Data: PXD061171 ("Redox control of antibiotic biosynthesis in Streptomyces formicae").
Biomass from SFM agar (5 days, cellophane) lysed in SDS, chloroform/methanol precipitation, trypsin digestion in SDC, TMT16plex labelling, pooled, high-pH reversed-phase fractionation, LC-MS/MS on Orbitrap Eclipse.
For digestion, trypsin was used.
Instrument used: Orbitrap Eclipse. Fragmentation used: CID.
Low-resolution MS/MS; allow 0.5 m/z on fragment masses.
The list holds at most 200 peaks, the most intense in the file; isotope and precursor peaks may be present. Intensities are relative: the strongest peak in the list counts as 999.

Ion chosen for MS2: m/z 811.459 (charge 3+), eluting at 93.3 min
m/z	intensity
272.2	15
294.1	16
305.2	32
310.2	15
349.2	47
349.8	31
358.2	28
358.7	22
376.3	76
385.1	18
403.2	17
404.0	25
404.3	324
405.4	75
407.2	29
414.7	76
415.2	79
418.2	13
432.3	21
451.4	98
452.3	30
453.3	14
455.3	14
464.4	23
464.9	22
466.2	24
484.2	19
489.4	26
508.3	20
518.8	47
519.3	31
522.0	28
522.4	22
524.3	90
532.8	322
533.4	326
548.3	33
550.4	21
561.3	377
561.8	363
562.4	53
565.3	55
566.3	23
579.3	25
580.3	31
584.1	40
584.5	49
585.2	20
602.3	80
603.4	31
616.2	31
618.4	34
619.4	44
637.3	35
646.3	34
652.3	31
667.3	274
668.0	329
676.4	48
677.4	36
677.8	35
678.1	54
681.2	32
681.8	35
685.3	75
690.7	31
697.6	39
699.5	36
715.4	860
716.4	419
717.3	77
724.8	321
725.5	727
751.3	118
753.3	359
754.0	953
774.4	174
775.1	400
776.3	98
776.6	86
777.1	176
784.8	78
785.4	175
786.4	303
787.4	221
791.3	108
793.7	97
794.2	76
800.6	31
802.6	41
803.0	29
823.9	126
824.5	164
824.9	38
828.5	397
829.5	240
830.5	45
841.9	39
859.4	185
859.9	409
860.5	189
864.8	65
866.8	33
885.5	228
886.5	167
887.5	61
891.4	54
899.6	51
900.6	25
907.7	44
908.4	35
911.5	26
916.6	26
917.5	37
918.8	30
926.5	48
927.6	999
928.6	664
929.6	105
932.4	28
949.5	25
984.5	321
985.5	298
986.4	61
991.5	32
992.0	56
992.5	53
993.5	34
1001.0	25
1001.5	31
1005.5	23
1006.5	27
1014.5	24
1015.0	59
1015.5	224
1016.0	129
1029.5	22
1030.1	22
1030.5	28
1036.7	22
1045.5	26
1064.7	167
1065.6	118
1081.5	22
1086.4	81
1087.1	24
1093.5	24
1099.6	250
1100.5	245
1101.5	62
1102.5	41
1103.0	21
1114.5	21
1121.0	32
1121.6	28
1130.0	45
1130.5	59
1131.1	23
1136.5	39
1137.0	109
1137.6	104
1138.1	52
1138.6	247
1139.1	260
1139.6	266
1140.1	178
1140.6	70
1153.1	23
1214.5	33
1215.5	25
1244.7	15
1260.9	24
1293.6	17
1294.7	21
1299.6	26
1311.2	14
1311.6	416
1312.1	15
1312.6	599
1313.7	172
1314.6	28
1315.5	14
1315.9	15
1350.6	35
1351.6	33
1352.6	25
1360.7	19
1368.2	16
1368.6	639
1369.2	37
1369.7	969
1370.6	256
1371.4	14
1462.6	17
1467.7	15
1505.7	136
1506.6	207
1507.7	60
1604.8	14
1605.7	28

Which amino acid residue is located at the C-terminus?
It is arginine (R).

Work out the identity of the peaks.
404.3: b1 | 405.4: b1 13C | 432.3: y4 | 532.8: b7++ | 561.3: b8++ | 602.3: b3 | 603.4: b3 13C | 618.4: y5 | 667.3: b10++ | 715.4: b4 or y6 | 724.8: b11++ | 753.3: y14++ | 774.4: b12++ | 786.4: y7 | 823.9: b13++ | 828.5: b5 | 829.5: b5 13C | 859.4: y16++ or b14++ | 885.5: y8 | 927.6: b6 | 928.6: b6 13C | 984.5: y9 | 1015.5: y19++ | 1029.5: b17++ | 1064.7: b7 | 1065.6: b7 13C | 1086.4: b18++ | 1099.6: y10 | 1121.6: b8 | 1214.5: y11 | 1215.5: y11 13C | 1311.6: y12 | 1368.6: y13 | 1505.7: y14 | 1604.8: y15

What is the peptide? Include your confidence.
[+304.2071]-VPTLLVHGPDDVVAPWGLSR
Confidence: 0.99